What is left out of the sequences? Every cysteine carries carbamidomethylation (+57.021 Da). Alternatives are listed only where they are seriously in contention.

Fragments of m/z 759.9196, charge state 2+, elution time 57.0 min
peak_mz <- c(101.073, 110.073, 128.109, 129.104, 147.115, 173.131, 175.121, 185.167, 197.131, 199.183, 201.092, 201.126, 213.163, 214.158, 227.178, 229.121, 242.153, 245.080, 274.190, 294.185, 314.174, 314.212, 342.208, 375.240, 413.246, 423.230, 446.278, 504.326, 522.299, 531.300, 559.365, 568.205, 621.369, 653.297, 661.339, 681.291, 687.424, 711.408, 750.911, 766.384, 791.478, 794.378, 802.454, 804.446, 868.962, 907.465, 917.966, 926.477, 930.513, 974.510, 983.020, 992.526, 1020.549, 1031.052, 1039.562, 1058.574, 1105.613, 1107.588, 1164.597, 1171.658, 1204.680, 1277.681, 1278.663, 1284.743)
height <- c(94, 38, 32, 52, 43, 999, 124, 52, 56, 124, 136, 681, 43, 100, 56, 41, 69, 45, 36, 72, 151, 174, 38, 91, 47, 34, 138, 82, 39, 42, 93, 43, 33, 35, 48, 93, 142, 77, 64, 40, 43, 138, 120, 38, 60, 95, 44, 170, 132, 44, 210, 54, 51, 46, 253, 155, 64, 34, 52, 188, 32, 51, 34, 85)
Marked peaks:
147.115: y1 +K
294.185: y2 +F
423.230: y3 +E
522.299: y4 +V
621.369: y5 +V
791.478: y7 +GI
1164.597: y10 +DEE
1277.681: y11 +L
242.153: b2 +QL
129.104: y1-H2O
101.073: a1
214.158: a2
750.911: precursor-H2O 2+
Proposed sequence: QLLDEEGIVVEFK
Confidence in the match: 0.90
Next best: none found
Modified residues: none
Formula: C69H111N15O23
Calculated monoisotopic mass: 1517.7977 Da
Share of listed intensity explained: 11%
Bonds covered: 8 of 12
From protein: DhaKLM operon coactivator DhaQ (CKN69_02455, A0A4R9CMS6)
Neutral mass: 1517.825 Da
Residues the ladder does not order: Q1-L2, D4-E6, G7-I8

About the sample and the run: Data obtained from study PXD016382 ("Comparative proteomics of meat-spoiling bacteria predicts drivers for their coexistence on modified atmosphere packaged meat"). Sample conditions: material: bacterial cells; medium: meat simulation medium; time: exponential growth phase. The digest was prepared with trypsin. How were the spectra acquired? On Q Exactive HF-X, using HCD.